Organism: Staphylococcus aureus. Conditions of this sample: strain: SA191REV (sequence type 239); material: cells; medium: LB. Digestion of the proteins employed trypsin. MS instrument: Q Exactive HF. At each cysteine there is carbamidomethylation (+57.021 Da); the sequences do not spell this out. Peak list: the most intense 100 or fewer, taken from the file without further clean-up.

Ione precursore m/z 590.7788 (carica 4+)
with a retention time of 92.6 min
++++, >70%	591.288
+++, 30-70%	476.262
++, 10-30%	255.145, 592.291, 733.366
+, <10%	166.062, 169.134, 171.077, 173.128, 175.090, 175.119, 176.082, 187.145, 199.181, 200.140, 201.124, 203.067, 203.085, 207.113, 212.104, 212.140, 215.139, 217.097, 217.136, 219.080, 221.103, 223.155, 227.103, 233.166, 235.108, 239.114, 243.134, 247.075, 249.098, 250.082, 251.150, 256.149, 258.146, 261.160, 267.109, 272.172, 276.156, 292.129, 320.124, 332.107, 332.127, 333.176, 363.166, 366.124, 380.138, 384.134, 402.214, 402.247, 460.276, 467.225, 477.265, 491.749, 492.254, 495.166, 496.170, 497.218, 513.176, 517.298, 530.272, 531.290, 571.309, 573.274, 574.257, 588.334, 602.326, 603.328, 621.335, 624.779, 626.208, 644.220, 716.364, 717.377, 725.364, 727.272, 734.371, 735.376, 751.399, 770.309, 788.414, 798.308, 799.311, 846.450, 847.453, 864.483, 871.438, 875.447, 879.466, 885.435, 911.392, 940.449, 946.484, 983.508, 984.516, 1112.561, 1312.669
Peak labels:
175.119  y1+
402.247  y3+
531.290  y4+
602.326  y5+
733.366  y6+
846.450  y7+
983.508  y8+
492.254  y8++
1112.561  y9+
1312.669  y11+
725.364  y12++
267.109  b2+
513.176  b4+
644.220  b5+
624.779  b11++
716.364  y12-H2O++
249.098  b2-H2O+
380.138  b3-H2O+
495.166  b4-H2O+
626.208  b5-H2O+
239.114  a2+
332.127  int(MAE)
384.134  int(HMD)
467.225  int(HSLE)
496.170  b4-H2O+ isotope
603.328  y5+ isotope
734.371  y6+ isotope
735.376  y6+ 2nd isotope
847.453  y7+ isotope
984.516  y8+ isotope
Proposed sequence: EHMDMPGLHSLEHLMAENIR (0.99)
PTMs: none | Molecular formula: C99H158N30O31S3 | Mass error: -0.4 ppm | Backbone bonds with an ion: 13 of 19 | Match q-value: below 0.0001 | Protein's organism: Staphylococcus aureus | Residues the ladder does not order: E1-H2, M3-D4, P6-L8, S10-L11, N18-I19